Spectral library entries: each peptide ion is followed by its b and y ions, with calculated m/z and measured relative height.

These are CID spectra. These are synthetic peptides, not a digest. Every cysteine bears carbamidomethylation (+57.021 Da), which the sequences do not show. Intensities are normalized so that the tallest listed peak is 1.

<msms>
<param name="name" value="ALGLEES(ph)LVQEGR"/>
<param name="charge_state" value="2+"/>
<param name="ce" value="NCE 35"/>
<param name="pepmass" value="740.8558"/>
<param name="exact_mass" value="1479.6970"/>
<peakList>
  <ion mz="1409.667" intensity="0.01" label="y12"/>
  <ion mz="1306.593" intensity="0.06" label="b12"/>
  <ion mz="1296.583" intensity="0.10" label="y11"/>
  <ion mz="1249.571" intensity="0.08" label="b11"/>
  <ion mz="1239.562" intensity="0.10" label="y10"/>
  <ion mz="1126.478" intensity="0.11" label="y9"/>
  <ion mz="1120.529" intensity="0.14" label="b10"/>
  <ion mz="997.435" intensity="0.12" label="y8"/>
  <ion mz="992.470" intensity="0.18" label="b9"/>
  <ion mz="893.402" intensity="0.08" label="b8"/>
  <ion mz="868.392" intensity="0.32" label="y7"/>
  <ion mz="780.318" intensity="0.06" label="b7"/>
  <ion mz="705.337" intensity="0.47" label="y12 2+"/>
  <ion mz="701.394" intensity="0.33" label="y6"/>
  <ion mz="648.795" intensity="0.46" label="y11 2+"/>
  <ion mz="620.284" intensity="0.30" label="y10 2+"/>
  <ion mz="613.319" intensity="0.31" label="b6"/>
  <ion mz="588.310" intensity="0.42" label="y5"/>
  <ion mz="563.742" intensity="0.13" label="y9 2+"/>
  <ion mz="499.221" intensity="0.07" label="y8 2+"/>
  <ion mz="489.242" intensity="1.00" label="y4"/>
  <ion mz="484.277" intensity="0.17" label="b5"/>
  <ion mz="361.183" intensity="0.31" label="y3"/>
  <ion mz="355.234" intensity="0.11" label="b4"/>
  <ion mz="351.201" intensity="0.05" label="y6 2+"/>
  <ion mz="242.150" intensity="0.09" label="b3"/>
  <ion mz="232.140" intensity="0.13" label="y2"/>
</peakList>
</msms>

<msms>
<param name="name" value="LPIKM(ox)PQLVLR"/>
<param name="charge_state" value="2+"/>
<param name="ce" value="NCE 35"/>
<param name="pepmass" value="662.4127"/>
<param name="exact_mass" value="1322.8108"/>
<peakList>
  <ion mz="1210.734" intensity="0.01" label="y10"/>
  <ion mz="1149.706" intensity="0.15" label="b10"/>
  <ion mz="1113.681" intensity="0.11" label="y9"/>
  <ion mz="1036.622" intensity="0.04" label="b9"/>
  <ion mz="1000.597" intensity="0.21" label="y8"/>
  <ion mz="937.554" intensity="0.09" label="b8"/>
  <ion mz="872.502" intensity="0.68" label="y7"/>
  <ion mz="824.470" intensity="0.02" label="b7"/>
  <ion mz="725.467" intensity="1.00" label="y6"/>
  <ion mz="696.411" intensity="0.02" label="b6"/>
  <ion mz="628.414" intensity="0.04" label="y5"/>
  <ion mz="605.871" intensity="0.71" label="y10 2+"/>
  <ion mz="599.359" intensity="0.15" label="b5"/>
  <ion mz="575.357" intensity="0.06" label="b10 2+"/>
  <ion mz="557.344" intensity="0.15" label="y9 2+"/>
  <ion mz="500.355" intensity="0.22" label="y4"/>
  <ion mz="469.281" intensity="0.04" label="b8 2+"/>
  <ion mz="452.323" intensity="0.32" label="b4"/>
  <ion mz="436.755" intensity="0.02" label="y7 2+"/>
  <ion mz="412.739" intensity="0.01" label="b7 2+"/>
  <ion mz="387.271" intensity="0.04" label="y3"/>
  <ion mz="324.228" intensity="0.13" label="b3"/>
  <ion mz="314.711" intensity="0.02" label="y5 2+"/>
  <ion mz="288.203" intensity="0.05" label="y2"/>
  <ion mz="211.144" intensity="0.08" label="b2"/>
</peakList>
</msms>

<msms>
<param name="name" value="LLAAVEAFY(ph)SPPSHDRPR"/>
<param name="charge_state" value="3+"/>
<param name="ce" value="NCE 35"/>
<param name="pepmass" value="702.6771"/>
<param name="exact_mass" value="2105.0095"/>
<peakList>
  <ion mz="1058.496" intensity="0.02" label="b9"/>
  <ion mz="996.970" intensity="0.05" label="y17 2+"/>
  <ion mz="940.428" intensity="1.00" label="y16 2+"/>
  <ion mz="904.909" intensity="0.24" label="y15 2+"/>
  <ion mz="869.391" intensity="0.28" label="y14 2+"/>
  <ion mz="819.857" intensity="0.30" label="y13 2+"/>
  <ion mz="815.466" intensity="0.03" label="b8"/>
  <ion mz="755.335" intensity="0.17" label="y12 2+"/>
  <ion mz="719.817" intensity="0.11" label="y11 2+"/>
  <ion mz="680.359" intensity="0.06" label="y5"/>
  <ion mz="668.398" intensity="0.05" label="b7"/>
  <ion mz="646.283" intensity="0.12" label="y10 2+"/>
  <ion mz="597.361" intensity="0.04" label="b6"/>
  <ion mz="543.300" intensity="0.01" label="y4"/>
  <ion mz="524.768" intensity="0.07" label="y9 2+"/>
  <ion mz="481.252" intensity="0.06" label="y8 2+"/>
  <ion mz="468.318" intensity="0.04" label="b5"/>
  <ion mz="428.273" intensity="0.01" label="y3"/>
  <ion mz="369.250" intensity="0.03" label="b4"/>
  <ion mz="298.213" intensity="0.03" label="b3"/>
  <ion mz="227.175" intensity="0.04" label="b2"/>
</peakList>
</msms>

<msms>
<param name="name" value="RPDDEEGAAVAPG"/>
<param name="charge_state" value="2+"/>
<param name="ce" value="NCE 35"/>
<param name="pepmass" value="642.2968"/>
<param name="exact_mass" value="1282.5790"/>
<peakList>
  <ion mz="1111.501" intensity="1.00" label="b11"/>
  <ion mz="1040.464" intensity="0.41" label="b10"/>
  <ion mz="941.396" intensity="0.08" label="b9"/>
  <ion mz="870.359" intensity="0.05" label="b8"/>
  <ion mz="604.781" intensity="0.06" label="b12 2+"/>
  <ion mz="556.254" intensity="0.90" label="b11 2+"/>
  <ion mz="542.293" intensity="0.02" label="y7"/>
  <ion mz="520.736" intensity="0.27" label="b10 2+"/>
  <ion mz="471.202" intensity="0.05" label="b9 2+"/>
  <ion mz="414.235" intensity="0.01" label="y5"/>
  <ion mz="244.129" intensity="0.12" label="y3"/>
</peakList>
</msms>

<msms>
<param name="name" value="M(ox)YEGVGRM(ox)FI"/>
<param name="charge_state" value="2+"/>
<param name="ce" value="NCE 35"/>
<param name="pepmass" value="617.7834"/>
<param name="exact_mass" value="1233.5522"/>
<peakList>
  <ion mz="1103.465" intensity="0.04" label="b9"/>
  <ion mz="1087.524" intensity="0.03" label="y9"/>
  <ion mz="956.396" intensity="0.18" label="b8"/>
  <ion mz="924.461" intensity="0.41" label="y8"/>
  <ion mz="809.361" intensity="0.12" label="b7"/>
  <ion mz="795.418" intensity="0.76" label="y7"/>
  <ion mz="738.397" intensity="0.13" label="y6"/>
  <ion mz="653.260" intensity="0.03" label="b6"/>
  <ion mz="639.328" intensity="1.00" label="y5"/>
  <ion mz="596.238" intensity="0.40" label="b5"/>
  <ion mz="582.307" intensity="0.12" label="y4"/>
  <ion mz="552.236" intensity="0.83" label="b9 2+"/>
  <ion mz="544.266" intensity="0.05" label="y9 2+"/>
  <ion mz="497.170" intensity="0.09" label="b4"/>
  <ion mz="478.702" intensity="0.30" label="b8 2+"/>
  <ion mz="462.734" intensity="0.03" label="y8 2+"/>
  <ion mz="440.149" intensity="0.47" label="b3"/>
  <ion mz="426.206" intensity="0.07" label="y3"/>
  <ion mz="405.184" intensity="0.02" label="b7 2+"/>
  <ion mz="311.106" intensity="0.30" label="b2"/>
  <ion mz="279.170" intensity="0.11" label="y2"/>
</peakList>
</msms>